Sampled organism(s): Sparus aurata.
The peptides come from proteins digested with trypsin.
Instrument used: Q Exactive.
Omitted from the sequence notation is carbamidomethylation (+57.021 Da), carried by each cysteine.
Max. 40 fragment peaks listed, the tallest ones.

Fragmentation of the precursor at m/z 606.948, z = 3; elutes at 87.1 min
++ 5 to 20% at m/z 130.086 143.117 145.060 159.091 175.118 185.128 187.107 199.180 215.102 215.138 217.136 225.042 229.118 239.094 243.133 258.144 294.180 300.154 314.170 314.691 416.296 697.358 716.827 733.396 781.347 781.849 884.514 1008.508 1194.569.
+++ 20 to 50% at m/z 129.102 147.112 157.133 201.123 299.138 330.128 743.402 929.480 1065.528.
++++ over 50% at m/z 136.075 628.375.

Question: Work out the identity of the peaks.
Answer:
147.112	y1
416.296	y3
628.375	y5
314.691	y5(2+)
743.402	y6
929.480	y7
716.827	y11(2+)
781.347	y12(2+)
145.060	b2
258.144	b3
129.102	y1-H2O
130.086	y1-NH3
159.091	immonium W
781.849	y12(2+) isotope

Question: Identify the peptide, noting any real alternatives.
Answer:
  SGLEEDCVWDPDRIK	99%
Further peaks fit a co-eluting peptide: AIDVDIEGPDVNIEGHK (3+, m/z 607.64): b2 185.128, b3 300.154, y6 697.358, y9 1008.508, y10 1065.528, y11 1194.569